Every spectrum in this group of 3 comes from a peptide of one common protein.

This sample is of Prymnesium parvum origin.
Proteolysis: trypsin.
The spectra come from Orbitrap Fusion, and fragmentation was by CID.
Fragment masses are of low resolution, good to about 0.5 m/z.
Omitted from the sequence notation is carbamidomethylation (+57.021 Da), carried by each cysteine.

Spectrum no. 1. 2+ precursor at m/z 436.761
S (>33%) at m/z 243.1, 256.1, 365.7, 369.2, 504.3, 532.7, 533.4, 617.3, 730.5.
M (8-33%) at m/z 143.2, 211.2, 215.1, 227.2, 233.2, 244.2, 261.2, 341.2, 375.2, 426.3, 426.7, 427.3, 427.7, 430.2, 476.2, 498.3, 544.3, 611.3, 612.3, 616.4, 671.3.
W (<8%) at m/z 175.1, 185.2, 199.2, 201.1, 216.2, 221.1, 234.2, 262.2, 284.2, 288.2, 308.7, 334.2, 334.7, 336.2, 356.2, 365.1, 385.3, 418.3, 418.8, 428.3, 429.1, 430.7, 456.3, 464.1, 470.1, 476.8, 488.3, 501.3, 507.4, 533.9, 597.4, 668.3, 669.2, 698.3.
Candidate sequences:
1. AALLESLR [firm]
Assigned peaks: b2 (143.2); y1 (175.1); b3 (256.1); y2 (288.2); a4 (341.2); y6^2+ (365.7); b4 (369.2); y3 (375.2); parent-H2O^2+ (427.7); b5 (498.3); y4 (504.3); y5 (617.3); b7 (698.3); y6 (730.5)

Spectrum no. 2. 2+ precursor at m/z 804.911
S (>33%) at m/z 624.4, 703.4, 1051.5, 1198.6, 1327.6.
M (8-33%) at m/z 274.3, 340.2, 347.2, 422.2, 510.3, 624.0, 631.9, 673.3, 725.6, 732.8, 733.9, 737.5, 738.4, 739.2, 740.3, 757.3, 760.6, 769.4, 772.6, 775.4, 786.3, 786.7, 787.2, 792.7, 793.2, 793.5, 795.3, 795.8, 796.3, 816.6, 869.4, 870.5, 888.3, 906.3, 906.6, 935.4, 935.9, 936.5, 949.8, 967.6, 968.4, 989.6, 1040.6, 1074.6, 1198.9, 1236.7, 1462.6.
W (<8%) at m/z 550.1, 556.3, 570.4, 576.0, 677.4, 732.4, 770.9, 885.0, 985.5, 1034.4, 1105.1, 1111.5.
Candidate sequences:
1. APIEFDQAINYVTK [firm]
Assigned peaks: y3 (347.2); y4 (510.3); y5 (624.4); b6 (673.3); y6 (737.5); y6 iso1 (738.4); y13-H2O^2+ (760.6); y13^2+ (769.4); parent-H2O^2+ (795.8); y8 (936.5); b9-H2O (967.6); b9-NH3 (968.4); b9 (985.5); y9-NH3 (1034.4); y9 (1051.5); y10 (1198.6); y11 (1327.6); b13 (1462.6)

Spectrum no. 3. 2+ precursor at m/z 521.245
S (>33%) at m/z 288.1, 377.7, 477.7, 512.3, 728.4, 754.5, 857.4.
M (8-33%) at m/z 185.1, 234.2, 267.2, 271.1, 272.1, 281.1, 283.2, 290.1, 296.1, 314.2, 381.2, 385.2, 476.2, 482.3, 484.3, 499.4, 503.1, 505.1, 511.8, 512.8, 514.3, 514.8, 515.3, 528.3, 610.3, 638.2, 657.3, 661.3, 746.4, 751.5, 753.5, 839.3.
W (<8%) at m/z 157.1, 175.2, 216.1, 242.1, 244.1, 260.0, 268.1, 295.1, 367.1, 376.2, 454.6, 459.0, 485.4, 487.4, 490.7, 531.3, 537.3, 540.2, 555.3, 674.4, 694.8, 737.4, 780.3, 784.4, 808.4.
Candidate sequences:
1. SPEAEFFSK [firm]
Assigned peaks: a2 (157.1); b2 (185.1); y2-H2O (216.1); y2 (234.2); b3-H2O (296.1); b3 (314.2); b4-H2O (367.1); y3 (381.2); b4 (385.2); y8^2+ (477.7); parent-H2O^2+ (512.3); b5 (514.3); y4 (528.3); y5 (657.3); b6 (661.3); y6 (728.4); a7 (780.3); b7 (808.4); y7 (857.4)

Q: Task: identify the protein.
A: Histone deacetylase interacting domain-containing protein (AB1Y20_019359, A0AB34JSG0).

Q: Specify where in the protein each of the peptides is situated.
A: APIEFDQAINYVTK (303-316), SPEAEFFSK (451-459), AALLESLR (954-961).

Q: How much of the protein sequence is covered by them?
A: Out of 1246 residues, 31; that is 2%.